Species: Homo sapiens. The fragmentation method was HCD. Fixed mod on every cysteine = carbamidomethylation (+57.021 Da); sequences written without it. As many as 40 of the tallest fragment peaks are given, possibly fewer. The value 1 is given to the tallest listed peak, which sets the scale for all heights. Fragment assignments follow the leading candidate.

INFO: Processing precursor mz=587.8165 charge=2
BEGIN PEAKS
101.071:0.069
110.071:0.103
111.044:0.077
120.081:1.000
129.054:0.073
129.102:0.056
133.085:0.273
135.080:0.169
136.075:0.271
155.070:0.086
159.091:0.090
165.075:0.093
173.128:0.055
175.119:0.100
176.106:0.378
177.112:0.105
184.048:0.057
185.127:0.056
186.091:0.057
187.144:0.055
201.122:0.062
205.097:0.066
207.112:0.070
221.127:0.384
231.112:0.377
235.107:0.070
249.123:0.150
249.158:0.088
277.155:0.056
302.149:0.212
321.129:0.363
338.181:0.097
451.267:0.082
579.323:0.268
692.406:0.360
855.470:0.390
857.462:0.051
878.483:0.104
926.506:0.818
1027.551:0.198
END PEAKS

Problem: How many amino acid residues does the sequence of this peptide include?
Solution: Its length is 9 residues.

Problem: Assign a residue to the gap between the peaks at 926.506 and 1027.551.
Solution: The match is threonine (T): gap 101.045, residue mass 101.048.

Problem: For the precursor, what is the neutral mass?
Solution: That works out to 1173.618 Da: (m/z − 1.00728) × 2.

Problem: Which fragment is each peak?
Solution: y1 +R at 175.119, y2 +Y at 338.181, y3 +L at 451.267, y4 +Q at 579.323, y5 +L at 692.406, y6 +Y at 855.470, y7 +A at 926.506, y8 +T at 1027.551, b2 +FT at 249.123, b2-H2O at 231.112, b3-H2O at 302.149, a2 at 221.127, AY-CO internal at 207.112, AY internal at 235.107, YL-CO internal at 249.158, YL internal at 277.155, imm Q at 101.071, imm F at 120.081, imm Y at 136.075

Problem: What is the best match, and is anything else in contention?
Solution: FTAYLQLYR
Confidence: near certain

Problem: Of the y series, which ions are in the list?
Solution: y1, y2, y3, y4, y5, y6, y7 and y8.